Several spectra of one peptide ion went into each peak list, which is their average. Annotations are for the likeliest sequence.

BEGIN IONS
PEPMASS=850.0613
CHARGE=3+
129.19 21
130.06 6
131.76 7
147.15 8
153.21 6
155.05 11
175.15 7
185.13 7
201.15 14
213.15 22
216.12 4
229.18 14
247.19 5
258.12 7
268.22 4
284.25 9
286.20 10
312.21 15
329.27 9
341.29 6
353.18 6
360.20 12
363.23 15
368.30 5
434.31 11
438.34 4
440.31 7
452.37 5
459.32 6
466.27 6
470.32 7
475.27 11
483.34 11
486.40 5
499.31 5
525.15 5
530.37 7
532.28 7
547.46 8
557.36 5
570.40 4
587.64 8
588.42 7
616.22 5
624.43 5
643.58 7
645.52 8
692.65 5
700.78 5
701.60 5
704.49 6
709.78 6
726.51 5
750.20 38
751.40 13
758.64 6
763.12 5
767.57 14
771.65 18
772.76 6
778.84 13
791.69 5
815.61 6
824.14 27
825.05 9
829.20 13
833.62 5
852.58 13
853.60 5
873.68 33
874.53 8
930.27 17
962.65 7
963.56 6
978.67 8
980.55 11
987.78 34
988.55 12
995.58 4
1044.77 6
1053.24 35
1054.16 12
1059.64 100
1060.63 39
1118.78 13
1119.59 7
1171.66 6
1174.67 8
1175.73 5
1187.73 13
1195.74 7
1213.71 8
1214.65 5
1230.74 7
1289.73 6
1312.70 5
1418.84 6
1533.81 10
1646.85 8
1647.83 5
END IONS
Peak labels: 147.15 y1 +K | 363.23 y3 +SE | 434.31 y4 +A | 547.46 y5 +L | 852.58 y8 +TGF | 980.55 y9 +Q | 1174.67 y11 +GH | 1289.73 y12 +D | 645.52 y12++ | 1418.84 y13 +E | 709.78 y13++ | 1533.81 y14 +D | 767.57 y14++ | 1646.85 y15 +L | 824.14 y15++ | 873.68 y16++ +V | 930.27 y17++ +I | 987.78 y18++ +D | 1053.24 y19++ +M | 1118.78 y20++ +M | 778.84 y21+++ +P | 1195.74 y22++ +G | 216.12 b3 +SAG | 129.19 y1-H2O | 258.12 y2-H2O | 530.37 y5-NH3 | 853.60 y8 iso1 | 1175.73 y11 iso1 | 1647.83 y15 iso1
Best match: SAGPMMDIVLDEDGHQTGFLASEK
Confidence: secure, 99%
Monoisotopic mass: 2547.1621 Da
Matched intensity: 34%

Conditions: The biological material was derived from Zea mays. Fragmentation method: HCD. Fragment m/z values are accurate only to about 0.5.